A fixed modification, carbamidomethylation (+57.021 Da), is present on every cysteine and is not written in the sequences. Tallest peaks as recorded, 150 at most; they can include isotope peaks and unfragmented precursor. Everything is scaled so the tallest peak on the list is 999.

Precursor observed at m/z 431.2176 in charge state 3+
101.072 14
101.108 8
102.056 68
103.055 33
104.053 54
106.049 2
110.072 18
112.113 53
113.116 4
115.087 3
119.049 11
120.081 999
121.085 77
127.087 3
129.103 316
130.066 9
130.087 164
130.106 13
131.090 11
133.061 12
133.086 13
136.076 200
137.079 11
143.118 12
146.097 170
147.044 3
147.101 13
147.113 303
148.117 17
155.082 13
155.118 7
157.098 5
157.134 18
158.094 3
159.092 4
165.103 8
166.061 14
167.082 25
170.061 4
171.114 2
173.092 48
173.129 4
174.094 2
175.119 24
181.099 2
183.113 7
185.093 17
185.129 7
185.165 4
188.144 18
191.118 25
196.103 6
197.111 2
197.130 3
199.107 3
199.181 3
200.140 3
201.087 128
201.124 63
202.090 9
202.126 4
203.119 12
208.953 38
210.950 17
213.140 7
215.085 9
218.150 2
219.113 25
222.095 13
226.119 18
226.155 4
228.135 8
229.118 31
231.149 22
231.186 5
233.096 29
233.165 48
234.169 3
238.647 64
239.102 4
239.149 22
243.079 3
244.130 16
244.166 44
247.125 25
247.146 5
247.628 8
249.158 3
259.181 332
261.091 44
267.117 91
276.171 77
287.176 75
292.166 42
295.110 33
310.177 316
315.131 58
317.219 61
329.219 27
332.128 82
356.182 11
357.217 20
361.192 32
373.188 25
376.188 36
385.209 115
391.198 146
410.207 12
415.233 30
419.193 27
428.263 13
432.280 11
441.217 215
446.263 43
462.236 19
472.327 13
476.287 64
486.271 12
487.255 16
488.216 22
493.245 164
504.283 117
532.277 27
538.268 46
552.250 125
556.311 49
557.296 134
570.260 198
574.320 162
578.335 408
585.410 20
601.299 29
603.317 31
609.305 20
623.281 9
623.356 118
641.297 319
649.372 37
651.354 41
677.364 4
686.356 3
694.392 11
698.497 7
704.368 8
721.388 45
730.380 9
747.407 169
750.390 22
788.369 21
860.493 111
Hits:
1. FKDIFAEMYK (confident)
Precursor mass error: -0.7 ppm | Intensity explained: 58% | Cleavages seen: 8 of 9 | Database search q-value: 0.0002 | Protein match: Isocitrate dehydrogenase [NADP] (Tb11.03.0230, Q387G0) | Protein's organism: Trypanosoma brucei | Residues whose order the peaks leave open: F1-K2
Interpreted peaks: immonium K at 101.11, immonium E at 102.06, immonium M at 104.05, immonium F at 120.08, immonium F M+1 at 121.09, y1-18 at 129.10, y1-17 at 130.09, y1-18 M+1 at 130.11, y1-17 M+1 at 131.09, immonium Y at 136.08, immonium Y M+1 at 137.08, y1 at 147.11, y1 M+1 at 148.12, int. AE-28 at 173.09, int. AE-28 M+1 at 174.09, int. FA-28 at 191.12, b3(2+) at 196.10, int. AE at 201.09, int. DI-28 at 201.12, int. AE M+1 at 202.09, int. DI-28 M+1 at 202.13, int. FA at 219.11, int. DI at 229.12, int. EM-28 at 233.10, int. EM-18 at 243.08, b4-17(2+) at 244.13, int. EM at 261.09, int. MY-28 at 267.12, b2 at 276.17, y2-18 at 292.17, int. MY at 295.11, y2 at 310.18, int. AEM at 332.13, b3-18 at 373.19, int. DIF at 376.19, b3 at 391.20, y3 at 441.22, a4 at 476.29, b4-18 at 486.27, b4-17 at 487.26, b4 at 504.28, y4-18 at 552.25, y4 at 570.26, y5-18 at 623.28, a5 at 623.36, y5 at 641.30, b5 at 651.35, y6 at 788.37

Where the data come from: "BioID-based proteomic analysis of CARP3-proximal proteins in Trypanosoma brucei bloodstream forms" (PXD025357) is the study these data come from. Biological source: Trypanosoma brucei. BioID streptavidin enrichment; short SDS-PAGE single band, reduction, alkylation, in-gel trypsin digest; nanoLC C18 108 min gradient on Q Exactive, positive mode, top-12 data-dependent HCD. Experimental condition: material: cells; time: bloodstream form. Proteolysis was carried out with trypsin. These spectra were measured on Q Exactive. Multiply charged fragments may be listed at their singly charged m/z, since the data were charge-deconvoluted.